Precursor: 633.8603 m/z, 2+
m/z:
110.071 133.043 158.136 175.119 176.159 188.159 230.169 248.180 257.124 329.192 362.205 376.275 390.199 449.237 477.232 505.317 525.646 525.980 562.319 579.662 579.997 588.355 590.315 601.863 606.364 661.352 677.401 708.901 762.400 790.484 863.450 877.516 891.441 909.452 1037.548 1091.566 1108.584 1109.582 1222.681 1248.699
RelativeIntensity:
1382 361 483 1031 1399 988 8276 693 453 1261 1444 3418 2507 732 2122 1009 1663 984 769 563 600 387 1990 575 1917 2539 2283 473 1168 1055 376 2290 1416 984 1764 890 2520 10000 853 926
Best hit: (tmt)-C(cam)SLATEK(tmt) [confident]
Modifications: a TMT 6/10/11-plex tag on the N-terminus, carbamidomethylation on C1 and a TMT 6/10/11-plex tag on K7
Calculated mass: 1265.7055 Da
Error: +0.4 ppm
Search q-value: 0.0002
From protein: Uncharacterized protein (NEMVEDRAFT_v1g223033, A7T6J3)
Protein positions: 23-29
Protein's organism: Nematostella vectensis
Precursor neutral mass: 1265.706 Da
Residues whose order the peaks leave open: none
Fragment annotation:
133.04,C(cam) immonium
230.17,whole tag
362.21,a1
376.28,y1
390.20,b1
449.24,a2
477.23,b2
505.32,y2
562.32,a3
588.36,y3-H2O
590.32,b3
606.36,y3
661.35,b4
677.40,y4
762.40,b5
790.48,y5
863.45,a6
877.52,y6
891.44,b6

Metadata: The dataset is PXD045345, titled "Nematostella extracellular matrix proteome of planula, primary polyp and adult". Source species: Nematostella vectensis. Sample details: material: decellularized mesoglea (extracellular matrix). The sample was digested using trypsin. Instrument: Q Exactive.